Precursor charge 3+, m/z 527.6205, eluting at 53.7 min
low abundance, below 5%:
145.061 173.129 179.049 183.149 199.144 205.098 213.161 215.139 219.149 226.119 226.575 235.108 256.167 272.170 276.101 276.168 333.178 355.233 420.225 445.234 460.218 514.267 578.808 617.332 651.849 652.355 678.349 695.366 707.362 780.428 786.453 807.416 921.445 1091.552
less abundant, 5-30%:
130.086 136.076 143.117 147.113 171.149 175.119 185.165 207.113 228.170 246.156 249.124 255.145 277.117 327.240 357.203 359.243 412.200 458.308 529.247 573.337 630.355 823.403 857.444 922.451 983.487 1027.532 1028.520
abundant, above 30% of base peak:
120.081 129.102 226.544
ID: VKVVSFGSM(ox)GDVLAR (near certain, 99%)
Calculated mass: 1579.8392 Da
Intensity explained: 34%
Cleavages seen: 9 of 14
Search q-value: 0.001
Protein: Thiamine ABC transporter substrate-binding protein (CBS1_09250, A0ABX5QUD6)
Residues the ladder does not order: V1-K2, V4-F6, G7-M9
Fragment matches:
m/z 175.12: y1
m/z 246.16: y2
m/z 359.24: y3
m/z 458.31: y4
m/z 573.34: y5
m/z 630.36: y6
m/z 921.45: y9
m/z 228.17: b2
m/z 327.24: b3
m/z 857.44: y9-CH4SO
m/z 1091.55: y11-CH4SO
m/z 786.45: b8-H2O
m/z 120.08: imm F

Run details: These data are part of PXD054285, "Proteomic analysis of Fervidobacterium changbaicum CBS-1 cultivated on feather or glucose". Origin (species): Fervidobacterium changbaicum. The sample: strain: CBS-1; genome: CP026721. Proteolysis: trypsin. The instrument was Orbitrap Exploris 480.